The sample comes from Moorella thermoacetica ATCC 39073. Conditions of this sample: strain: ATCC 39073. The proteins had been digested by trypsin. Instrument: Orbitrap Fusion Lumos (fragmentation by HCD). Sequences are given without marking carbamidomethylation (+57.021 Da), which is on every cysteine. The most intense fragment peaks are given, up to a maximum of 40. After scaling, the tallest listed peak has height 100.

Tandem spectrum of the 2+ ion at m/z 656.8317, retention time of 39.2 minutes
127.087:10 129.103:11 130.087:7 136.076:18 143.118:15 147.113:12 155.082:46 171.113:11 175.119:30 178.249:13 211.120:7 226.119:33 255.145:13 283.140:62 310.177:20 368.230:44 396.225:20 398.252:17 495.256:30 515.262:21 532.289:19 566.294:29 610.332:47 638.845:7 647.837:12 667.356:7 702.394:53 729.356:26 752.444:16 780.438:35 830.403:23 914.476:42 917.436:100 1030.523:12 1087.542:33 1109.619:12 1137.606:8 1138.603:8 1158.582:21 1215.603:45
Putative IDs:
1) PGAGISTYAGQYK (prob. 0.99)
Modifications: none; Molecular formula: C59H89N15O19; Precursor mass error: +2.2 ppm; Matched intensity: 65%; Bonds covered: 11 of 12; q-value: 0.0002; Neutral mass: 1311.649 Da
Fragment annotation: y8 (917.436); b4 (283.140); b2 (155.082); y12 (1215.603); a5 (368.230); y10 (1087.542); b3 (226.119); y4 (495.256); y5 (566.294); y6 (729.356); y7 (830.403); y11 (1158.582); y2 (310.177); b5 (396.225); Imm-Y (136.076); internal GI-CO (143.118); a4 (255.145); y9 (1030.523); y1 (147.113); y1-H2O (129.103); internal GI (171.113); a2 (127.087); y1-NH3 (130.087)